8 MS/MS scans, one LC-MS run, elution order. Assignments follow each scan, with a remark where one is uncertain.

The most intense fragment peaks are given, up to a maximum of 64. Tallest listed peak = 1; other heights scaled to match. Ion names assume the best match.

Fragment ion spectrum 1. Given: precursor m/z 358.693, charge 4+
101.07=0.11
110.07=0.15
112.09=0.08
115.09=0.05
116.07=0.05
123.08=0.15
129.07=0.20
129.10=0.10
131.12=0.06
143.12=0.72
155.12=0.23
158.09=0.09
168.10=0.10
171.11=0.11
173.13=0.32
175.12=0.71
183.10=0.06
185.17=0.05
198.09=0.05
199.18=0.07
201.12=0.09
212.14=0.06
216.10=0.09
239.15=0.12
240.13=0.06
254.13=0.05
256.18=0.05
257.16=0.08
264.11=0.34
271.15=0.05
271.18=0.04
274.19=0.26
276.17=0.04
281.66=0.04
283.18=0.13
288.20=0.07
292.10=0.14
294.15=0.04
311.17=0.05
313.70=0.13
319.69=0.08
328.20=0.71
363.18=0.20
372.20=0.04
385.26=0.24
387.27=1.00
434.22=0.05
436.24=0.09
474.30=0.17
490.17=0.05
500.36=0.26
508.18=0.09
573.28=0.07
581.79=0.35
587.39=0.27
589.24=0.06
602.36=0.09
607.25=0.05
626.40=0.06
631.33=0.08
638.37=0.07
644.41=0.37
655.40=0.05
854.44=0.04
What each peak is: 175.12 = y1 +R; 288.20 = y2 +I; 385.26 = y3 +P; 271.18 = y4++ +R; 655.40 = y5 +N; 328.20 = y5++; 436.24 = y7++ +TD; 581.79 = y10++ +D[-18.0106]GH; 631.33 = y11++ +V; 171.11 = b2 +VA; 158.09 = y1-NH3; 638.37 = y5-NH3; 319.69 = y5-NH3++; 854.44 = y7-NH3; 573.28 = y10-NH3++; 143.12 = a2; 292.10 = internal-D[-18.0106]GH; 110.07 = imm(H); 112.09 = imm(R-NH3)
Candidate: VAVD[-18.0106]GHTDNRPIR
Confidence in the match: 0.85
Next best: none of these, 0.15

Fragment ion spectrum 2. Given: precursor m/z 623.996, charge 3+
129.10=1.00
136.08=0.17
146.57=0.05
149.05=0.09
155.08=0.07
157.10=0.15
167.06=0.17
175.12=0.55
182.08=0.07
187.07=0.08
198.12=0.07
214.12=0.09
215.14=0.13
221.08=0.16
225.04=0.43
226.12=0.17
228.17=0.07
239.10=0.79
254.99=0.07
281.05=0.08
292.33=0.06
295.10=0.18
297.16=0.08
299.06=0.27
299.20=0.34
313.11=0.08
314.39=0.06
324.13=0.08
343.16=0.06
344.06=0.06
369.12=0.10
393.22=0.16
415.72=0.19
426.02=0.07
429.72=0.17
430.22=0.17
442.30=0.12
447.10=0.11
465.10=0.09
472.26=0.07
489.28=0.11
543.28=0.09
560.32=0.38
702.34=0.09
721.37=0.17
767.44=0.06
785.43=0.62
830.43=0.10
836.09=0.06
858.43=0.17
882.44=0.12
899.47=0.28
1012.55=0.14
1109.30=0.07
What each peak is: 175.12 = y1 +R; 489.28 = y4 +AKD; 560.32 = y5 +A; 785.43 = y7 +PQ; 393.22 = y7++; 899.47 = y8 +N; 1012.55 = y9 +I; 157.10 = b2 +GV; 214.12 = b3 +G; 343.16 = b4 +E; 721.37 = b7 +HQL; 858.43 = b8 +H; 429.72 = b8++; 543.28 = b10++ +IN; 882.44 = y8-NH3; 129.10 = a2; 830.43 = a8; 187.07 = internal-GE; 198.12 = internal-PQ-CO; 226.12 = internal-PQ; 297.16 = internal-PQA; 324.13 = internal-GEH; 430.22 = b8++ M+1
Candidate: GVGEHQLHINPQAAKDR
Confidence in the match: 0.99

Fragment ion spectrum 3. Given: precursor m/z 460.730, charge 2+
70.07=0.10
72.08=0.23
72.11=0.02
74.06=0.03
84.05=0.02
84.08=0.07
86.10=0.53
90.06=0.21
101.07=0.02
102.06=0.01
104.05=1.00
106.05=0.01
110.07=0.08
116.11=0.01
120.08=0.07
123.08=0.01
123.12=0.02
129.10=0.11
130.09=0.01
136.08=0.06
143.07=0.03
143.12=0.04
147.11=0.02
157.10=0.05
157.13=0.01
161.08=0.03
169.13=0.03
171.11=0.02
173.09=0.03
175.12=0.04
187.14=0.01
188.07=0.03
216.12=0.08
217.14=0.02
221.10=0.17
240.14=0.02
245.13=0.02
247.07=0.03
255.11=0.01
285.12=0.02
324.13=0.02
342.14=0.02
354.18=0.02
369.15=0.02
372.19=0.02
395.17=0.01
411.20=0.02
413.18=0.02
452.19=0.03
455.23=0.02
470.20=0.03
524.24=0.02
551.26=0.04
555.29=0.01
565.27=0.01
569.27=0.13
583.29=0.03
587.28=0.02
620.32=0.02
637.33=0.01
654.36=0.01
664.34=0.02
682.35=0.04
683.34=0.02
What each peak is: 90.06 = y1 +A; 221.10 = y2 +M; 157.10 = b2 +VG; 372.19 = b5 +AGS; 587.28 = b8 +GGT; 354.18 = b5-H2O; 411.20 = b6-H2O; 569.27 = b8-H2O; 682.35 = b9-H2O; 129.10 = a2; 217.14 = internal-LM-CO; 245.13 = internal-LM; 72.08 = imm(V); 74.06 = imm(T); 86.10 = imm(L/I); 104.05 = imm(M)
Candidate: VGAGSGGTLMA
Confidence in the match: 0.99

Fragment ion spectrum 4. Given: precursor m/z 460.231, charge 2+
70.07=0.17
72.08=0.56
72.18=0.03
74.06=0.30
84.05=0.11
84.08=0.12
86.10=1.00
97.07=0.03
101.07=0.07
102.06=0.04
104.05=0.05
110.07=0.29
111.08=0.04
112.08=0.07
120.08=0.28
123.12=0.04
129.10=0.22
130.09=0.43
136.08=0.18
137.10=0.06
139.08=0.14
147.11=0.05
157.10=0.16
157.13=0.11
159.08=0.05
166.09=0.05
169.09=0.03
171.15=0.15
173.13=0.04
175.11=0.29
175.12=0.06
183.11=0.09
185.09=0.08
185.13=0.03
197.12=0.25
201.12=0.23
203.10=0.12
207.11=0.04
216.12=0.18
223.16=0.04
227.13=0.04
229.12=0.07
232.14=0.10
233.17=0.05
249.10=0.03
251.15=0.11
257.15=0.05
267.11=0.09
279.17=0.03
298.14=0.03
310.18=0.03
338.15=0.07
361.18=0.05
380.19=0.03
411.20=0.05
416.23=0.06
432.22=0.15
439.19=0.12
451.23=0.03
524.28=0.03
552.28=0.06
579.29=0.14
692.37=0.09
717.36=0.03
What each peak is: 166.09 = y1 +F; 279.17 = y2 +L; 416.23 = y3 +H; 717.36 = y6 +TAE; 203.10 = b2 +TT; 185.09 = b2-H2O; 74.06 = a1; 175.11 = a2; 451.23 = p-H2O++; 338.15 = internal-AEH; 380.19 = internal-EHL; 439.19 = internal-TAEH; 84.05 = imm(E-H2O); 86.10 = imm(L/I); 102.06 = imm(E); 110.07 = imm(H); 120.08 = imm(F)
Candidate: TTTAEHLF
Confidence in the match: 0.35
Next best: none of these, 0.65

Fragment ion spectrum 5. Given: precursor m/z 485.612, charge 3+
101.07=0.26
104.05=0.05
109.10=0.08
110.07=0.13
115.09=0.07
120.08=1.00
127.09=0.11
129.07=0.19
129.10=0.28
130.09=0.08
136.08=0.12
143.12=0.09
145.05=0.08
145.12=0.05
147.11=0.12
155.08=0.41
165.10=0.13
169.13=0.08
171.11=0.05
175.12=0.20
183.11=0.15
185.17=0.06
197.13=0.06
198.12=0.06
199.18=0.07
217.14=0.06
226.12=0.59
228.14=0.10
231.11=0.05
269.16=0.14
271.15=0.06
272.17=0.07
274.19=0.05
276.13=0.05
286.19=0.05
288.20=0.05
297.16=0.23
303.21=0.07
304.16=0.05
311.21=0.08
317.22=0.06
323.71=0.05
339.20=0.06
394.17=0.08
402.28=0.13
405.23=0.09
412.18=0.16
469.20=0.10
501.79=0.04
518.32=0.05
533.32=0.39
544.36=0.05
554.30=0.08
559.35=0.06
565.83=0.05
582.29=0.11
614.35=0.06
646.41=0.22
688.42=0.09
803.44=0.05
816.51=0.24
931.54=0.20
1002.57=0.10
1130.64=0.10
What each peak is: 147.11 = y1 +K; 303.21 = y2 +R; 402.28 = y3 +V; 533.32 = y4 +M; 646.41 = y5 +I; 323.71 = y5++; 816.51 = y7 +GL; 931.54 = y8 +N[+0.9840]; 1002.57 = y9 +A; 501.79 = y9++; 1130.64 = y11 +GA; 565.83 = y11++; 614.35 = y12++ +P; 129.07 = b2 +GA; 228.14 = b3 +V; 129.10 = y1-H2O; 130.09 = y1-NH3; 286.19 = y2-NH3; 101.07 = a2; 226.12 = internal-PGA; 297.16 = internal-PGAA; 412.18 = internal-PGAAN[+0.9840]; 469.20 = internal-PGAAN[+0.9840]G; 104.05 = imm(M)
Candidate: GAVPGAAN[+0.9840]GLIMVRK
Confidence in the match: 0.99

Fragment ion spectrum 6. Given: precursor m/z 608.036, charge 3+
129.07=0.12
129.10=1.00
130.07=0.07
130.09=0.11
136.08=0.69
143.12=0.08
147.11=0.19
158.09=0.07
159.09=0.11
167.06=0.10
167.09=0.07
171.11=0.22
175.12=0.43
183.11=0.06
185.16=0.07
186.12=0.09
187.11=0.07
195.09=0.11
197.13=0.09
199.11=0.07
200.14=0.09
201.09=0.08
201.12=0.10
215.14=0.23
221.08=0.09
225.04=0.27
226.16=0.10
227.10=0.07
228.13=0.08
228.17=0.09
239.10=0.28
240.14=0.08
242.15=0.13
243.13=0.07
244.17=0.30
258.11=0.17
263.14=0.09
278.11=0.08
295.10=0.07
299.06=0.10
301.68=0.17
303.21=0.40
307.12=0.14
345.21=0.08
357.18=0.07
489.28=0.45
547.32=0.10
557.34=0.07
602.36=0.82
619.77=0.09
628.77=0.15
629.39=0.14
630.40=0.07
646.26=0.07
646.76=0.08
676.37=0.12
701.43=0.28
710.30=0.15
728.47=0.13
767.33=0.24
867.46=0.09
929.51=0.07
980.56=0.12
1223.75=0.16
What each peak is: 147.11 = y1 +K; 244.17 = y2 +P; 345.21 = y3 +T; 728.47 = y7; 171.11 = b2 +IG; 242.15 = b3 +A; 867.46 = b9; 129.10 = y1-H2O; 130.09 = y1-NH3; 226.16 = y2-H2O; 143.12 = a2
Candidate: IGAEVKPGDILVGKVTPK picked at isotope +1
Confidence in the match: 0.99

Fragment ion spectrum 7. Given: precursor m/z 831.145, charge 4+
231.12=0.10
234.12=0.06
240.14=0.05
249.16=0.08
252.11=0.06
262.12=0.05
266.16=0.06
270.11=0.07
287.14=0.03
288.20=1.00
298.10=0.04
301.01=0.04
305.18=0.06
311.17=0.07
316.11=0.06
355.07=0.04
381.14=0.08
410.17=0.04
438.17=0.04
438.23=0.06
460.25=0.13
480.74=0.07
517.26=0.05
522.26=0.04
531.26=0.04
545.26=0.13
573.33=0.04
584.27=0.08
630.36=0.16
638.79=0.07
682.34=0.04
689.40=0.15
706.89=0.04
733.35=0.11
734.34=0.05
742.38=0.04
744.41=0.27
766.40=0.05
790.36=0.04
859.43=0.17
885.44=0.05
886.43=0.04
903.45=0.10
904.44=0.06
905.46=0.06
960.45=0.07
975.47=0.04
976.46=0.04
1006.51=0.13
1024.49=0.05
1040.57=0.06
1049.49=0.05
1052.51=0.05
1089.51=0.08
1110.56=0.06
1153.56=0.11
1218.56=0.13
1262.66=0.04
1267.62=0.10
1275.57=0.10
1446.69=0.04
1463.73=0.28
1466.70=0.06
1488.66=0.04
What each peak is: 288.20 = y2 +IR; 460.25 = y4 +GD; 573.33 = y5 +I; 630.36 = y6 +G; 744.41 = y7 +N; 859.43 = y8 +D; 1006.51 = y9 +F; 1153.56 = y10 +F; 1267.62 = y11 +N; 1463.73 = y13 +PV; 975.47 = y18++; 1052.51 = y20++ +GP; 266.16 = b2 +KH; 517.26 = b4 +NH; 733.35 = b6 +TD; 790.36 = b7 +G; 903.45 = b8 +L; 960.45 = b9 +G; 480.74 = b9++; 1089.51 = b10 +E; 545.26 = b10++; 1218.56 = b11 +E; 1275.57 = b12 +G; 1446.69 = y13-NH3; 885.44 = b8-H2O; 886.43 = b8-NH3; 234.12 = internal-NF-CO; 252.11 = internal-HN; 262.12 = internal-NF; 270.11 = internal-GPN[+0.9840]; 298.10 = internal-GEE-H2O; 311.17 = internal-PVN; 316.11 = internal-GEE; 410.17 = internal-FFD
Candidate: KHNHTDGLGEEGPN[+0.9840]GEGKPVNFFDNGIGDIR
Confidence in the match: 0.90

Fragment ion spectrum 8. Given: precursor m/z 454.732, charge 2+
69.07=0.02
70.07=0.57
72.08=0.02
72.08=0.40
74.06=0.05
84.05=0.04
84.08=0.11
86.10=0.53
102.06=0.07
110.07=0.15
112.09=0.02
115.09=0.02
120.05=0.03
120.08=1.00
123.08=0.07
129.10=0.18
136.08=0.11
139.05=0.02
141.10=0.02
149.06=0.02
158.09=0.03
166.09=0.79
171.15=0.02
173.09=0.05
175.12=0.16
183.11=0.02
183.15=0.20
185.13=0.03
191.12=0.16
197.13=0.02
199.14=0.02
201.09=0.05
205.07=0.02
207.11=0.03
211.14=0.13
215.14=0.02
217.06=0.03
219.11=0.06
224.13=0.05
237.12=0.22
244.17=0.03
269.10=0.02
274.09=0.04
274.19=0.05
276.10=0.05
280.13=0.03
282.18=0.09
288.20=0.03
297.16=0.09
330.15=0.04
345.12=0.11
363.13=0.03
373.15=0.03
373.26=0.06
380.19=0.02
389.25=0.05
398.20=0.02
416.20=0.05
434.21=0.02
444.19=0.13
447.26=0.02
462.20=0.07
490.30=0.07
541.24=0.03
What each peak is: 166.09 = y1 +F; 237.12 = y2 +A; 447.26 = y4 +PI; 276.10 = b3 +AGM[+15.9949]; 363.13 = b4 +S; 462.20 = b5 +V; 219.11 = y2-H2O; 345.12 = b4-H2O; 398.20 = b5-CH4SO; 444.19 = b5-H2O; 541.24 = b6-H2O; 434.21 = a5; 183.15 = internal-PI-CO; 185.13 = internal-IA; 197.13 = internal-VP; 205.07 = internal-GM[+15.9949]; 211.14 = internal-PI; 282.18 = internal-PIA; 70.07 = imm(P); 72.08 = imm(V); 86.10 = imm(L/I); 120.08 = imm(F)
Candidate: AGM[+15.9949]SVPIAF
Confidence in the match: 0.99

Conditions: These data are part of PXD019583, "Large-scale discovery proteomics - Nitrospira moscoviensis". This one is from Nitrospira moscoviensis. Sample conditions: strain: M-1; genome: NZ_CP011801.1; material: cells; medium: NOB mineral salts medium with nitrite; setting: membrane bioreactor, steady state; extract: membrane protein fraction (DDM solubilised). Digestion protease: trypsin. Instrument used: Q Exactive.